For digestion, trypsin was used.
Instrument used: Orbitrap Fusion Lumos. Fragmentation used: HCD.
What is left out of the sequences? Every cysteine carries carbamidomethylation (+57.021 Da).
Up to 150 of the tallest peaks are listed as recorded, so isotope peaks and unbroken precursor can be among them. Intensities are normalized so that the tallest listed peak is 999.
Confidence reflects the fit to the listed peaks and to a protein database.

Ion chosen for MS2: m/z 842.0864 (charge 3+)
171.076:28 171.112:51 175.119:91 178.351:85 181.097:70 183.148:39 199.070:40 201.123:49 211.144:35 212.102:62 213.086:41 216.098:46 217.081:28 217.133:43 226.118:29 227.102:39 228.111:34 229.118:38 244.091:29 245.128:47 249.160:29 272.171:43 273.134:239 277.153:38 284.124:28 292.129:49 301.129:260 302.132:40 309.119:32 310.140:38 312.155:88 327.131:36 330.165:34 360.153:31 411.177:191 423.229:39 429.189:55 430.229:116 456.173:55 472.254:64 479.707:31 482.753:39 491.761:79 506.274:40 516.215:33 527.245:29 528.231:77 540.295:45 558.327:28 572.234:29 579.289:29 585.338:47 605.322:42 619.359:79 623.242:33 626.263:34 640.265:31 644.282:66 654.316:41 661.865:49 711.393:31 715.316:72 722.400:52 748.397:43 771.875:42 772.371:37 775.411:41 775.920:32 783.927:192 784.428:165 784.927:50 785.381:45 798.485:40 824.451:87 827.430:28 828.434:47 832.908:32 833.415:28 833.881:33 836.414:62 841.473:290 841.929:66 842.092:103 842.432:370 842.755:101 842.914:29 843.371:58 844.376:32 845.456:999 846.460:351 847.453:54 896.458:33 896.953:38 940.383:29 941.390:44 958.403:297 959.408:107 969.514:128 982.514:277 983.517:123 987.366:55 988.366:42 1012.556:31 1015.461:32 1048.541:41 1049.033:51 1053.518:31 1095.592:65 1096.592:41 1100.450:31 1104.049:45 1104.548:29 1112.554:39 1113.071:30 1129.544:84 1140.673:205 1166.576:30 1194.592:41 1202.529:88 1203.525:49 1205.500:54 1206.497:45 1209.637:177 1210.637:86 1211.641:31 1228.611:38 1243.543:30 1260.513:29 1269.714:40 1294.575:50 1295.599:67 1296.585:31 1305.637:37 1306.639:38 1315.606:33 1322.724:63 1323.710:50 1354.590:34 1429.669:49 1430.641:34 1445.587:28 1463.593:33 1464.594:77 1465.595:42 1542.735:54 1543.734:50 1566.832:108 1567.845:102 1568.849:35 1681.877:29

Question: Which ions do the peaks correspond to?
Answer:
y1 +R	175.119
y4 +SML	506.274
y5 +I	619.359
y6 +E	748.397
y7 +P	845.456
y7^2	423.229
y8 +H	982.514
y8^2	491.761
y9 +L	1095.592
y10 +N	1209.637
y10^2	605.322
y11 +L	1322.724
y11^2	661.865
y13 +PF	1566.832
y13^2	783.927
y14 +D	1681.877
y18^2	1048.541
y19^2 +Q	1112.554
b2 +HY	301.129
b3 +Q	429.189
b4 +S	516.215
b5 +Q	644.282
b6 +A	715.316
b8 +QD	958.403
b8^2	479.707
b9^2 +P	528.231
b10 +F	1202.529
b11 +L	1315.606
b12 +N	1429.669
b13 +L	1542.735
b13^2	771.875
b18^2	1053.518
y4-17^2	245.128
y7-17	828.434
y8-18^2	482.753
y13-17^2	775.411
y15-18^2	896.458
y19-17^2	1104.049
b3-18	411.177
b5-18	626.263
b8-18	940.383
b20-18^2	1166.576
a2	273.134
p-17^3	836.414
IS internal	201.123
DP internal	213.086
QS internal	216.098
PE internal	227.102
QD internal	244.091
YQ internal	292.129
EIS-18 internal	312.155
EIS internal	330.165
DPF internal	360.153
PFLN internal	472.254
PFLNL internal	585.338
PFLNLH internal	722.400
b2 isotope	302.132
b13^2 isotope	772.371
y13^2 isotope	784.428
y13^2 2nd isotope	784.927
y7 isotope	846.460
y15-18^2 isotope	896.953
b8 isotope	959.408
y8 isotope	983.517
y9 isotope	1096.592
y19-17^2 isotope	1104.548
b10 isotope	1203.525
y10 isotope	1210.637
y10 2nd isotope	1211.641
b13 isotope	1543.734
y13 isotope	1567.845
y13 2nd isotope	1568.849

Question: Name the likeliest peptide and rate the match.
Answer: HYQSQAQDPFLNLHPEISMLR [firm, 99%]

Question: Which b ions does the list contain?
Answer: b2, b3, b4, b5, b6, b8, b9, b10, b11, b12, b13 and b18.

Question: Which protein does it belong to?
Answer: Cell division protein FtsZ homolog 2-1, chloroplastic (FTSZ2-1, O82533), residues 64 to 84 (other genes whose proteins hold it: 1).

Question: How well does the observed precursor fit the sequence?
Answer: We calculate m/z 842.0849, so the error is +1.8 ppm.